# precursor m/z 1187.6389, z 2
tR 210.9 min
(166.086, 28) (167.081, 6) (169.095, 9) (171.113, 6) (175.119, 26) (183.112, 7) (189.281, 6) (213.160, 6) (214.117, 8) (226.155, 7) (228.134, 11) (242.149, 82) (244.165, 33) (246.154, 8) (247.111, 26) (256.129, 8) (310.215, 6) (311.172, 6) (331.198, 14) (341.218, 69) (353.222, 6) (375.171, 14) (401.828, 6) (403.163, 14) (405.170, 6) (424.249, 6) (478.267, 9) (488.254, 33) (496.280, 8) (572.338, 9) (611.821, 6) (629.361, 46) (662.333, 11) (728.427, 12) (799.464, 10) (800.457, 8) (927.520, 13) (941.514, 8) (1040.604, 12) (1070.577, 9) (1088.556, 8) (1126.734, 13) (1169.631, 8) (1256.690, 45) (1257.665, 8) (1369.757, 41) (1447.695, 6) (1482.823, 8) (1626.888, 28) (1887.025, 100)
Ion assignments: [(244.165, "y2"), (331.198, "y3"), (572.338, "y6"), (629.361, "y7"), (728.427, "y8"), (799.464, "y9"), (927.520, "y10"), (1040.604, "y11"), (1169.631, "y12"), (1256.690, "y13"), (1369.757, "y14"), (1482.823, "y15"), (1626.888, "y17"), (1887.025, "y19"), (242.149, "b2"), (341.218, "b3"), (488.254, "b4"), (226.155, "y2-H2O"), (171.113, "internal AV"), (228.134, "internal QV"), (247.111, "internal VM(ox)"), (375.171, "internal QVM(ox)")]
Top hit: IQVM(ox)PYGSILSELQAVGAGLSPK
Certainty: 0.99
Lower-ranked matches: none
Modifications: oxidation on M4
Molecular formula: C106H176N26O33S
Calculated mass: 2373.2614 Da
Intensity explained: 71%
Species: Taeniopygia guttata
Observed mass: 2373.263 Da
Order not fixed by the main ion series: I1-Q2, P5-Y6, G7-S8, A18-L20, P22-K23

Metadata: Taxonomy: Taeniopygia guttata. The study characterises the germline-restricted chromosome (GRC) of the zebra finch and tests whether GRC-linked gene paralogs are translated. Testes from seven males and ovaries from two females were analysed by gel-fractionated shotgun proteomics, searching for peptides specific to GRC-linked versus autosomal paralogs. Recorded for this sample: run type: fraction series; extract: RIPA buffer protein extract, SDS-PAGE in-gel tryptic digest. Protease: trypsin. These are HCD spectra acquired on Q Exactive.